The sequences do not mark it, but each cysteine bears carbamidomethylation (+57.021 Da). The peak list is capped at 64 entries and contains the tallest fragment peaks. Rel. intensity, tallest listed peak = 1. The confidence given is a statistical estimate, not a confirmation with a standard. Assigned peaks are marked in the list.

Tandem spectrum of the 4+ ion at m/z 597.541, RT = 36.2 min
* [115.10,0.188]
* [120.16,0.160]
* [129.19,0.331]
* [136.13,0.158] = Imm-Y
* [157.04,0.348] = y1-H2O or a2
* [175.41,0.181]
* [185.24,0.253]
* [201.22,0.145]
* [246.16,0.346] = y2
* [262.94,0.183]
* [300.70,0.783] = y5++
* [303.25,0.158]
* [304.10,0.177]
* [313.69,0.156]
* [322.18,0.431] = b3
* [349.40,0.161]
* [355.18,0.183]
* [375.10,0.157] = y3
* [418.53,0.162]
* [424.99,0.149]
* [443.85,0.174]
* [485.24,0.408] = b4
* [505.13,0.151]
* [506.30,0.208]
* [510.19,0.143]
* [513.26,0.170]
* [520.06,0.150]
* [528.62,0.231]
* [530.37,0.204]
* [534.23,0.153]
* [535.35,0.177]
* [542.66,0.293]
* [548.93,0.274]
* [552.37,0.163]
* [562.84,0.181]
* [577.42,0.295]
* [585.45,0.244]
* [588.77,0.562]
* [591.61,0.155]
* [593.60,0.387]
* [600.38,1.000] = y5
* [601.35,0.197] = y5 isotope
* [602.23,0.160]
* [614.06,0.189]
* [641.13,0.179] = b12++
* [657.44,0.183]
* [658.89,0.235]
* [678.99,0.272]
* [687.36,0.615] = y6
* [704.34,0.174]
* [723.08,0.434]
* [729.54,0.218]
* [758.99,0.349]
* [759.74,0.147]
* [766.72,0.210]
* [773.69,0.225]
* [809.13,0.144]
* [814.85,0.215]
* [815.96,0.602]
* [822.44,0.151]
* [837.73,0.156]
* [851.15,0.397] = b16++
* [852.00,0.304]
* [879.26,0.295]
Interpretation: AIHYGDAEGRPIYGEASPQEAR (0.99)
Calculated monoisotopic mass: 2386.1302 Da
Bond coverage: 7 of 21
Residues the ladder does not order: A1-H3, G5-I12, Y13-A16, P18-Q19, A21-R22

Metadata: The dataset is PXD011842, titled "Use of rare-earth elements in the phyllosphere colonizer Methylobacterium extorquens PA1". Sample source (organism): Methylorubrum extorquens PA1. Sample details: strain: PA1; material: bacterial cells. The protease here was trypsin. Acquisition: HCD on Orbitrap Fusion. Low-resolution MS/MS; allow 0.5 m/z on fragment masses.